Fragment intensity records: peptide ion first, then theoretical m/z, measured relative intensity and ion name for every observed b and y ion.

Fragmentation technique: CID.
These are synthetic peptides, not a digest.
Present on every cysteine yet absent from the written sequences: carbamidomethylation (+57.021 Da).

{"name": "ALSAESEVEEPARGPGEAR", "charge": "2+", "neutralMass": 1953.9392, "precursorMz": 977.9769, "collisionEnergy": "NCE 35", "msms": [[375.199, 50, "y3"], [432.220, 20, "y4"], [455.746, 270, "y9 2+"], [472.240, 70, "b5"], [520.268, 270, "y10 2+"], [529.273, 130, "y5"], [559.272, 40, "b6"], [584.789, 100, "y11 2+"], [586.294, 580, "y6"], [634.323, 340, "y12 2+"], [685.333, 40, "b13 2+"], [688.315, 110, "b7"], [698.844, 80, "y13 2+"], [713.844, 40, "b14 2+"], [742.395, 1000, "y7"], [762.370, 10, "b15 2+"], [787.383, 120, "b8"], [790.881, 80, "b16 2+"], [806.882, 120, "y15 2+"], [813.433, 190, "y8"], [842.400, 190, "y16 2+"], [855.402, 60, "b17 2+"], [885.916, 230, "y17 2+"], [890.921, 50, "b18 2+"], [910.485, 860, "y9"], [916.426, 140, "b9"], [942.458, 170, "y18 2+"], [1039.528, 350, "y10"], [1045.468, 110, "b10"], [1168.571, 90, "y11"], [1213.558, 30, "b12"], [1267.639, 60, "y12"], [1369.659, 360, "b13"], [1426.681, 150, "b14"], [1580.755, 60, "b16"], [1709.798, 450, "b17"], [1780.835, 180, "b18"]]}

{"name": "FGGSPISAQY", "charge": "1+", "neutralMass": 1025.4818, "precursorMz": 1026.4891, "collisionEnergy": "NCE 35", "msms": [[310.140, 10, "y2"], [349.151, 20, "b4"], [446.203, 20, "b5"], [468.209, 60, "y4"], [559.287, 340, "b6"], [646.320, 110, "b7"], [678.346, 1000, "y6"], [717.357, 380, "b8"], [765.378, 80, "y7"], [822.399, 80, "y8"], [845.415, 860, "b9"], [879.421, 30, "y9"]]}

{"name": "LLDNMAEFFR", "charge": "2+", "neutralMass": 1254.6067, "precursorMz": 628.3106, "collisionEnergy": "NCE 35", "msms": [[227.175, 170, "b2"], [322.187, 180, "y2"], [342.202, 120, "b3"], [400.692, 30, "y6 2+"], [456.245, 80, "b4"], [457.713, 60, "y7 2+"], [469.256, 350, "y3"], [515.227, 140, "y8 2+"], [571.769, 310, "y9 2+"], [587.286, 310, "b5"], [598.298, 500, "y4"], [658.323, 110, "b6"], [669.336, 1000, "y5"], [787.365, 90, "b7"], [800.376, 250, "y6"], [914.419, 240, "y7"], [934.434, 80, "b8"], [1029.446, 1000, "y8"], [1081.502, 80, "b9"], [1142.530, 50, "y9"]]}

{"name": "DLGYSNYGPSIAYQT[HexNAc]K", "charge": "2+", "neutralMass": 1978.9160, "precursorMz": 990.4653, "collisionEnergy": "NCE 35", "msms": [[286.140, 50, "b3"], [449.203, 190, "b4"], [536.235, 130, "b5"], [579.298, 40, "y3"], [650.278, 200, "b6"], [665.830, 30, "y10 2+"], [722.851, 30, "y11 2+"], [742.362, 200, "y4"], [766.367, 140, "y12 2+"], [813.341, 1000, "b7"], [847.899, 40, "y13 2+"], [870.363, 430, "b8"], [926.483, 130, "y6"], [932.952, 210, "y15 2+"], [967.416, 90, "b9"], [1013.515, 30, "y7"], [1054.448, 130, "b10"], [1110.568, 270, "y8"], [1167.532, 850, "b11"], [1238.569, 320, "b12"], [1330.652, 280, "y10"], [1401.632, 250, "b13"], [1444.695, 60, "y11"], [1529.691, 210, "b14"], [1531.728, 260, "y12"], [1833.818, 20, "b15"]]}

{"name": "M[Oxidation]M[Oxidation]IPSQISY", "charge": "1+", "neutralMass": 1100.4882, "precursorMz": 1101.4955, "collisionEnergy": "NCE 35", "msms": [[408.162, 100, "b3"], [510.256, 20, "y4"], [592.247, 40, "b5"], [694.341, 1000, "y6"], [720.305, 190, "b6"], [807.425, 170, "y7"], [833.390, 710, "b7"], [920.422, 250, "b8"]]}

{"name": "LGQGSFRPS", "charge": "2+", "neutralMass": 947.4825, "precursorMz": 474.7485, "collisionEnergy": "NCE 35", "msms": [[171.113, 80, "b2"], [203.103, 360, "y2"], [253.640, 10, "y4 2+"], [297.156, 20, "y5 2+"], [299.171, 280, "b3"], [356.193, 120, "b4"], [359.204, 250, "y3"], [373.701, 40, "b7 2+"], [389.696, 810, "y7 2+"], [418.206, 140, "y8 2+"], [422.227, 70, "b8 2+"], [443.225, 140, "b5"], [506.272, 370, "y4"], [590.293, 60, "b6"], [593.304, 300, "y5"], [650.326, 1000, "y6"], [746.394, 430, "b7"], [778.384, 60, "y7"], [835.406, 170, "y8"]]}

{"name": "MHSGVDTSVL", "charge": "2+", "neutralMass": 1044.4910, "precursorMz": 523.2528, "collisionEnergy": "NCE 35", "msms": [[231.170, 82, "y2"], [408.171, 82, "b8 2+"], [419.250, 41, "y4"], [457.705, 1000, "b9 2+"], [512.229, 82, "b5"], [534.277, 20, "y5"], [627.255, 61, "b6"], [728.303, 82, "b7"], [815.335, 265, "b8"], [914.404, 469, "b9"]]}

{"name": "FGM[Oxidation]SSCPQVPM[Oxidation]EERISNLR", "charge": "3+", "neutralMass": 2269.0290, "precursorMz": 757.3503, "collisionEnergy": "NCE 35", "msms": [[352.133, 30, "b3"], [439.165, 30, "b4"], [444.257, 30, "y7 2+"], [489.278, 10, "y4"], [508.778, 20, "y8 2+"], [526.197, 20, "b5"], [582.296, 20, "y9 2+"], [602.362, 20, "y5"], [630.822, 670, "y10 2+"], [680.356, 90, "y11 2+"], [686.227, 80, "b6"], [744.385, 40, "y12 2+"], [783.280, 10, "b7"], [792.912, 1000, "y13 2+"], [872.927, 460, "y14 2+"], [911.339, 30, "b8"], [916.443, 280, "y15 2+"], [959.959, 460, "y16 2+"], [1010.407, 130, "b9"], [1033.477, 30, "y17 2+"], [1061.988, 40, "y18 2+"]]}

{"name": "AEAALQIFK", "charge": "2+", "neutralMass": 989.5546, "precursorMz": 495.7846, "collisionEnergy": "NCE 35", "msms": [[147.113, 30, "y1"], [201.087, 430, "b2"], [272.124, 180, "b3"], [294.181, 160, "y2"], [324.708, 20, "y5 2+"], [343.161, 130, "b4"], [395.745, 80, "y7 2+"], [407.265, 100, "y3"], [456.245, 120, "b5"], [460.266, 40, "y8 2+"], [535.324, 220, "y4"], [584.304, 60, "b6"], [648.408, 340, "y5"], [697.388, 110, "b7"], [719.445, 310, "y6"], [790.482, 1000, "y7"], [844.456, 120, "b8"]]}

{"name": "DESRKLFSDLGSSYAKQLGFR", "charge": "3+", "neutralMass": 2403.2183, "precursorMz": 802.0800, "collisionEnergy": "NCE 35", "msms": [[245.077, 10, "b2"], [322.187, 20, "y2"], [332.109, 20, "b3"], [374.727, 30, "y6 2+"], [379.209, 90, "y3"], [410.245, 30, "y7 2+"], [482.248, 20, "b8 2+"], [488.210, 80, "b4"], [492.293, 200, "y4"], [535.293, 70, "y9 2+"], [539.762, 50, "b9 2+"], [578.809, 90, "y10 2+"], [596.304, 30, "b10 2+"], [607.320, 110, "y11 2+"], [616.305, 60, "b5"], [620.352, 320, "y5"], [624.815, 30, "b11 2+"], [663.862, 400, "y12 2+"], [668.331, 20, "b12 2+"], [711.847, 70, "b13 2+"], [721.375, 1000, "y13 2+"], [729.389, 60, "b6"], [748.446, 320, "y6"], [764.891, 100, "y14 2+"], [793.378, 50, "b14 2+"], [819.484, 360, "y7"], [828.897, 30, "b15 2+"], [838.426, 70, "y15 2+"], [876.457, 60, "b7"], [892.944, 100, "b16 2+"], [894.968, 60, "y16 2+"], [956.974, 60, "b17 2+"], [959.015, 60, "y17 2+"], [963.489, 70, "b8"], [982.547, 210, "y8"], [1013.516, 120, "b18 2+"], [1037.066, 20, "y18 2+"], [1042.026, 20, "b19 2+"], [1069.579, 170, "y9"], [1078.516, 310, "b9"], [1080.582, 60, "y19 2+"], [1115.561, 80, "b20 2+"], [1156.611, 100, "y10"], [1191.600, 50, "b10"], [1213.632, 190, "y11"], [1248.622, 40, "b11"], [1326.716, 40, "y12"], [1335.654, 20, "b12"]]}

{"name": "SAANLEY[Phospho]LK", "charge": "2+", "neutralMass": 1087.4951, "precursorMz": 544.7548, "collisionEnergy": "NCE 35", "msms": [[159.076, 70, "b2"], [230.114, 120, "b3"], [260.197, 70, "y2"], [344.156, 150, "b4"], [373.180, 10, "y5 2+"], [430.202, 50, "y6 2+"], [457.241, 380, "b5"], [465.720, 750, "y7 2+"], [501.239, 80, "y8 2+"], [503.227, 400, "y3"], [586.283, 80, "b6"], [632.269, 1000, "y4"], [745.353, 560, "y5"], [829.313, 60, "b7"], [859.396, 550, "y6"], [930.433, 590, "y7"], [942.397, 90, "b8"]]}

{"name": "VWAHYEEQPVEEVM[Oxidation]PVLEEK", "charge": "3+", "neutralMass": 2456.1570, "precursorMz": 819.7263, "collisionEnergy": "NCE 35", "msms": [[259.645, 10, "y4 2+"], [276.155, 50, "y2"], [357.192, 10, "b3"], [405.198, 120, "y3"], [431.223, 40, "y7 2+"], [458.203, 10, "b7 2+"], [480.757, 50, "y8 2+"], [518.282, 150, "y4"], [522.233, 80, "b8 2+"], [545.278, 30, "y9 2+"], [570.759, 160, "b9 2+"], [609.800, 60, "y10 2+"], [617.350, 30, "y5"], [620.293, 330, "b10 2+"], [657.314, 20, "b5"], [684.815, 310, "b11 2+"], [707.860, 810, "y12 2+"], [714.403, 820, "y6"], [749.336, 700, "b12 2+"], [771.890, 80, "y13 2+"], [786.357, 90, "b6"], [798.870, 1000, "b13 2+"], [836.411, 30, "y14 2+"], [861.439, 750, "y7"], [872.388, 930, "b14 2+"], [900.932, 20, "y15 2+"], [915.400, 80, "b7"], [920.914, 20, "b15 2+"], [960.507, 250, "y8"], [970.448, 250, "b16 2+"], [982.464, 20, "y16 2+"], [1026.990, 630, "b17 2+"], [1043.458, 660, "b8"], [1050.993, 20, "y17 2+"], [1086.512, 20, "y18 2+"], [1089.550, 220, "y9"], [1091.512, 330, "b18 2+"], [1140.511, 10, "b9"], [1156.033, 170, "b19 2+"], [1218.592, 350, "y10"], [1239.579, 130, "b10"], [1317.661, 20, "y11"], [1368.622, 50, "b11"], [1414.713, 50, "y12"], [1497.664, 40, "b12"], [1596.733, 20, "b13"]]}

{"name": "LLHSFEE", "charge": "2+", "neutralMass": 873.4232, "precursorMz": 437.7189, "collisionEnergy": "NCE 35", "msms": [[148.060, 350, "y1"], [227.175, 20, "b2"], [277.103, 40, "y2"], [364.234, 230, "b3"], [424.171, 20, "y3"], [451.266, 20, "b4"], [511.203, 20, "y4"], [598.335, 100, "b5"], [648.262, 30, "y5"], [727.377, 1000, "b6"], [761.346, 20, "y6"]]}

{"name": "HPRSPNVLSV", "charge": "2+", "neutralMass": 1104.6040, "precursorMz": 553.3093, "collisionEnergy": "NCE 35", "msms": [[205.118, 67, "y2"], [235.119, 89, "b2"], [318.202, 44, "y3"], [394.712, 178, "b7 2+"], [417.271, 44, "y4"], [436.253, 178, "y8 2+"], [451.254, 378, "b8 2+"], [478.252, 156, "b4"], [484.780, 422, "y9 2+"], [494.770, 667, "b9 2+"], [531.314, 1000, "y5"], [628.366, 44, "y6"], [689.348, 44, "b6"], [715.398, 44, "y7"], [788.416, 156, "b7"], [871.500, 67, "y8"], [901.500, 89, "b8"], [968.552, 178, "y9"], [988.532, 22, "b9"]]}